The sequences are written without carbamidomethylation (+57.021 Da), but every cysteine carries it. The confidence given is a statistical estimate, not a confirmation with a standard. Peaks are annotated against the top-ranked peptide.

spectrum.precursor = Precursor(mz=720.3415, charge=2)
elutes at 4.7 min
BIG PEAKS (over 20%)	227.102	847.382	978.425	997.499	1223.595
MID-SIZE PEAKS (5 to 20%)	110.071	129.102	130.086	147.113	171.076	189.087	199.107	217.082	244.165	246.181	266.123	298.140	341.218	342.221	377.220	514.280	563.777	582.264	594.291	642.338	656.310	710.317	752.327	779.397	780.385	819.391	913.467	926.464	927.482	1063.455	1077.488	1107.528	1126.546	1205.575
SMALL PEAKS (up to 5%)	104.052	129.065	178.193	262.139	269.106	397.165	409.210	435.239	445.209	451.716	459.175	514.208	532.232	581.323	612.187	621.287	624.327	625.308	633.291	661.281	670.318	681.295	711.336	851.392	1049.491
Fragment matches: 147.11 [y1 +K], 246.18 [y2 +V], 377.22 [y3 +M], 514.28 [y4 +H], 642.34 [y5 +Q], 779.40 [y6 +H], 926.46 [y7 +F], 997.50 [y8 +A], 1126.55 [y9 +E], 563.78 [y9^2], 1223.60 [y10 +P], 217.08 [b2 +TD], 514.21 [b5 +PEA], 661.28 [b6 +F], 1063.46 [b9 +HQH], 532.23 [b9^2], 129.10 [y1-H2O], 130.09 [y1-NH3], 625.31 [y5-NH3], 1205.58 [y10-H2O], 189.09 [a2], 633.29 [a6], 711.34 [precursor-H2O^2], 199.11 [int PE-CO], 227.10 [int PE], 266.12 [int HQ], 269.11 [int HM], 298.14 [int PEA], 397.17 [int QHM], 445.21 [int PEAF], 582.26 [int PEAFH], 104.05 [imm M], 110.07 [imm H]
What it could be:
1. TDPEAFHQHMVK: 0.99
Formula: C63H94N18O19S
Calculated monoisotopic mass: 1438.6663 Da
Bond coverage: 10 of 11
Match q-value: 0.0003
Neutral mass: 1438.668 Da
Order taken from the database: T1-D2

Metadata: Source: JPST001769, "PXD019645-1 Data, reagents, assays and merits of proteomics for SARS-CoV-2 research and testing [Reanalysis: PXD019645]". Cell line proteomes, likely fractionated for deep coverage and in part stable isotope labelled; LC-MS/MS on Orbitrap Fusion Lumos; reprocessed with MaxQuant. Cleavage enzyme: trypsin. MS instrument: Orbitrap Fusion Lumos.